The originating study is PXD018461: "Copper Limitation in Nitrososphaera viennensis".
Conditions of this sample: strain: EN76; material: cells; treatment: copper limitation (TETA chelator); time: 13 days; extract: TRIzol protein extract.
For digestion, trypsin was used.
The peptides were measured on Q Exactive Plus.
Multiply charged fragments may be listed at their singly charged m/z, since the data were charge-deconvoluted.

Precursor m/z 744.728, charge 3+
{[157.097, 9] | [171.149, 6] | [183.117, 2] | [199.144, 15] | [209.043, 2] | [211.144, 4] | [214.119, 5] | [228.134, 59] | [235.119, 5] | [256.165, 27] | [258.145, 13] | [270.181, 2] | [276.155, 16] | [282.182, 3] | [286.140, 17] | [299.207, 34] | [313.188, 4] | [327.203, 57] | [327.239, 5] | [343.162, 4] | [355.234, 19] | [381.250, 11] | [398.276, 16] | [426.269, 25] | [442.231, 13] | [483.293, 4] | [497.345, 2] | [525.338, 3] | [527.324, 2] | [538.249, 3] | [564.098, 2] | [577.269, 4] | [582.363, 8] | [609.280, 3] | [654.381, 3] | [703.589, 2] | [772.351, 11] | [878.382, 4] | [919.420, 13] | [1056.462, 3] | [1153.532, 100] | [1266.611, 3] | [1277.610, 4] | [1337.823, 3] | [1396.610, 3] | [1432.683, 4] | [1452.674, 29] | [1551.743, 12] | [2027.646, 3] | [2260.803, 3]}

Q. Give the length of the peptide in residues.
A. Its length is 21 residues.

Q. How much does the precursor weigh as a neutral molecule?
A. Taking the proton mass 1.00728 off the m/z and then multiplying by 3 gives 2231.162 Da.

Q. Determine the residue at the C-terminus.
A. Lysine, written K.

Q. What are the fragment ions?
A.
internal-VG: 157.097
internal-VV-28: 171.149
internal-VV: 199.144
internal-IP: 211.144
b3: 228.134
internal-PH: 235.119
internal-VVG: 256.165
y2-18: 258.145
internal-GLV: 270.181
y2: 276.155
internal-VGE: 286.140
a4: 299.207
internal-GVVG: 313.188
b4: 327.203
internal-VVVG: 355.234
a5: 398.276
b5: 426.269
a6: 497.345
b6: 525.338
y4: 538.249
y9(2+): 577.269
b7: 582.363
y5: 609.280
y6: 772.351
y7: 919.420
y9: 1153.532
y10: 1266.611
y12: 1452.674
y13: 1551.743

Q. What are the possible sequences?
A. GGLVVVGVVGEIPHFYAFDEK (near certain, 99%)

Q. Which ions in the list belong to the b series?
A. b3, b4, b5, b6 and b7.

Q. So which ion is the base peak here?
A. At m/z 1153.532 the ion is y9, which denotes the last 9 residues (PHFYAFDEK), charge 1+.